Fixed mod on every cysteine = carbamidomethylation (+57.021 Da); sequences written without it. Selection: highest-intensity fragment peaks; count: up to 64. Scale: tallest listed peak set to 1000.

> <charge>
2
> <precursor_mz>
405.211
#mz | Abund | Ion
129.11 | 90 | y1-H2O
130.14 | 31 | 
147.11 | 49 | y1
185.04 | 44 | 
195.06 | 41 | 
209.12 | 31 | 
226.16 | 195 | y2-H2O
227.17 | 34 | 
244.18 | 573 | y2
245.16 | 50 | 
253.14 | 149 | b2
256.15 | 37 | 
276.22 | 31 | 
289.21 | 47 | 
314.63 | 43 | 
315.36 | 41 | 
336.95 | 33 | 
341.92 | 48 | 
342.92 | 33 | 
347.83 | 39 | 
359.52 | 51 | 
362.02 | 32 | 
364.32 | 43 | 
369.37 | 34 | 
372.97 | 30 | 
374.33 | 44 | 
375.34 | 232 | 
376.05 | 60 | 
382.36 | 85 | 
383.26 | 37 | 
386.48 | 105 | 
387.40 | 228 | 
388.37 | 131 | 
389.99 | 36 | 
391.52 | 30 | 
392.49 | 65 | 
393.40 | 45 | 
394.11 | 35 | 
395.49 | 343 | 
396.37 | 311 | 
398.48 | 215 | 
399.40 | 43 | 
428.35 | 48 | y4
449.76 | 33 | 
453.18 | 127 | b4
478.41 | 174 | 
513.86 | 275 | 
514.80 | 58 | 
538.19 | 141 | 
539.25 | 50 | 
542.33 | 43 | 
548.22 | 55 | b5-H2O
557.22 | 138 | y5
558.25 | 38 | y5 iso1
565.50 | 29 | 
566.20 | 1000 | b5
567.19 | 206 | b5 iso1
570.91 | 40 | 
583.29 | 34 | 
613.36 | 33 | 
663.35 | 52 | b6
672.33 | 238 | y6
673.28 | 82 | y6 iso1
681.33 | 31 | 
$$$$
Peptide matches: {"HDEALPK": "99%"}
Chemical formula: C35H56N10O12; Calculated mass: 808.4079 Da; Precursor neutral mass: 808.407 Da; Order not shown by the fragments: none

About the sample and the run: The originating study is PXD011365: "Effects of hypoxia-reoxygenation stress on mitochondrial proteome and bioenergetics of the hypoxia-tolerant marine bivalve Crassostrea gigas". The sample analysed here came from Magallana gigas. The sample: material: gill mitochondria; extract: phosphoprotein-enriched mitochondrial proteins. enzyme=trypsin. Low-resolution MS/MS; allow 0.5 m/z on fragment masses.